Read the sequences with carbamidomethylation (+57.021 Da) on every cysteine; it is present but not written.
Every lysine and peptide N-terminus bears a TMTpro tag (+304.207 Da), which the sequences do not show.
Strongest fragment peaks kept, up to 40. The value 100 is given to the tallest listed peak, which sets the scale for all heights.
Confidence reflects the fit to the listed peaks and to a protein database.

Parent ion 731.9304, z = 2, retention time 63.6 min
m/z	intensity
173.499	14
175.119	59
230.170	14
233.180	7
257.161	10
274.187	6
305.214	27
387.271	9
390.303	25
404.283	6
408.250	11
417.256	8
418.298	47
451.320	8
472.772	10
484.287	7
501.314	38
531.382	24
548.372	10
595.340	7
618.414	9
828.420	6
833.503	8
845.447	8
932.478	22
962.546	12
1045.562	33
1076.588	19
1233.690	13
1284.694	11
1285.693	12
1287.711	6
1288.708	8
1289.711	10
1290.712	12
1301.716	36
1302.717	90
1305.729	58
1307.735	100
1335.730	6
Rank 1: IISNTENLVR - 0.99
Modified residues: only the fixed ones
Chemical formula: C57[13C]7H112N16[15N]2O20
Mass error: -0.9 ppm
Share of listed intensity explained: 45%
Bonds covered: 8 of 9
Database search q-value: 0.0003
Ions assigned: 175.12 y1, 418.30 b1, 501.31 y4, 1045.56 y9, 305.21 intact tag, 390.30 a1, 531.38 b2, 932.48 y8, 1076.59 b7, 962.55 b6, 257.16 y2-NH3, 387.27 y3, 618.41 b3, 833.50 b5, 845.45 y7, 484.29 y4-NH3, 274.19 y2, 828.42 y7-NH3

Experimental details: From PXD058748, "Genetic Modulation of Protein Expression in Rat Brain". Derived from Rattus norvegicus. Experimental condition: material: whole brain. Digestion protease: trypsin. Note that the data were acquired on Orbitrap Fusion with HCD fragmentation.